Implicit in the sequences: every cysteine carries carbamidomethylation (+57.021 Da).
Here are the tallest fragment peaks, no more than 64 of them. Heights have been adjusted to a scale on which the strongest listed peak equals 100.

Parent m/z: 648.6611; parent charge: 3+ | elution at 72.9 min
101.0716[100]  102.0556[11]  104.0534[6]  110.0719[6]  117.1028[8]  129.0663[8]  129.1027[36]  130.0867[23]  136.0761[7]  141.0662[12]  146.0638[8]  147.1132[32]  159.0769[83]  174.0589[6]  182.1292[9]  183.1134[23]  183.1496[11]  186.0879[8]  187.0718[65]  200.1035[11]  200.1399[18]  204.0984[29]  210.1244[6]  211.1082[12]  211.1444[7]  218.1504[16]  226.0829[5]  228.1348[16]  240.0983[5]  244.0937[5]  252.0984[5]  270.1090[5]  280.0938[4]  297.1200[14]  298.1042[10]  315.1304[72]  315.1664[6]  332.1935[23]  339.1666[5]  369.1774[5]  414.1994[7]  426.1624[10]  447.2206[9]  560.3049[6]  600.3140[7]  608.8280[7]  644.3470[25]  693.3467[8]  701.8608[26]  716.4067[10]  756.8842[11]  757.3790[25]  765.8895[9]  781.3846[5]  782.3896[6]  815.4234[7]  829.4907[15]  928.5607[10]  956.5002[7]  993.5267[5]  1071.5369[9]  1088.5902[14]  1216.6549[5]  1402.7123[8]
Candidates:
1. DAQVQN[Deamidated]AQCVLRIDNAK: confident, 99%
Elemental formula: C79H134N26O29S; Mass error: +4.3 ppm; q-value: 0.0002; Source protein: Keratin, type I cytoskeletal 20 (Krt20, Q9D312); Location: 140-156; Protein's organism: Mus musculus; Measured neutral mass: 1942.961 Da; Residues the ladder does not order: D1-A2
Peak labels: 101.0716 Imm-Q; 129.1027 y1-H2O; 130.0867 y1-NH3; 147.1132 y1; 159.0769 a2; 186.0879 internal-NA; 187.0718 b2; 200.1035 internal-AQ; 200.1399 y2-H2O; 218.1504 y2; 228.1348 internal-QV; 244.0937 internal-QN[Deamidated]; 297.1200 b3-H2O; 298.1042 b3-NH3; 315.1304 b3; 315.1664 y3-NH3; 332.1935 y3; 414.1994 b4; 447.2206 y4; 560.3049 y5; 600.3140 y10-NH3^2; 608.8280 y10^2; 644.3470 y11^2; 693.3467 y12-NH3^2; 701.8608 y12^2; 716.4067 y6; 756.8842 y13-H2O^2; 757.3790 y13-NH3^2; 765.8895 y13^2; 815.4234 y14^2; 829.4907 y7; 928.5607 y8; 1088.5902 y9; 1216.6549 y10; 1402.7123 y12

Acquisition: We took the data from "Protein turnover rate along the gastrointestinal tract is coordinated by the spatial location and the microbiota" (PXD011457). The sample is from Mus musculus. Recorded for this sample: fraction: SAX fraction pH 11. The proteins had been digested by trypsin. Peptide fragmentation: HCD.